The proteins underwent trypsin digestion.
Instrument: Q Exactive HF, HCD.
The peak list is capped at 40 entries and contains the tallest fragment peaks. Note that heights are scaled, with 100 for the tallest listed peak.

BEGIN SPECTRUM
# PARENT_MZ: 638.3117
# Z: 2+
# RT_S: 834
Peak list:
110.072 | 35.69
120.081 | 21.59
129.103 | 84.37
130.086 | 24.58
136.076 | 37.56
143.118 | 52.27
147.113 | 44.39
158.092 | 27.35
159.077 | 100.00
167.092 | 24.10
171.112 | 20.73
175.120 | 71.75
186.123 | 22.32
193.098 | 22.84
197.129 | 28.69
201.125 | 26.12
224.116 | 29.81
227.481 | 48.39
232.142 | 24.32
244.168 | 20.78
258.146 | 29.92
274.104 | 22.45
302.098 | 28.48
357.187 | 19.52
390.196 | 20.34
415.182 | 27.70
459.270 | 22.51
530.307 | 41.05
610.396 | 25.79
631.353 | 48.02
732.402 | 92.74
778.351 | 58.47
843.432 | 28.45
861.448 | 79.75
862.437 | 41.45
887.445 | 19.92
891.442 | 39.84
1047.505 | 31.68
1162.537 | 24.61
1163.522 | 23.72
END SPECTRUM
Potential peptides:
  LDE(cam)ETTANIGR (70%)
  (cam)-LDEETTANIGR (10%)
  LD(cam)EETTANIGR (10%)
Neutral mass: 1274.609 Da
Peak labels (top candidate): {"y1-NH3": 158.092, "y1": 175.120, "a2": 201.125, "y2": 232.142, "b3": 415.182, "y4": 459.270, "y5": 530.307, "y6": 631.353, "y7": 732.402, "y8-H2O": 843.432, "y8": 861.448, "y9": 1047.505, "y10": 1162.537}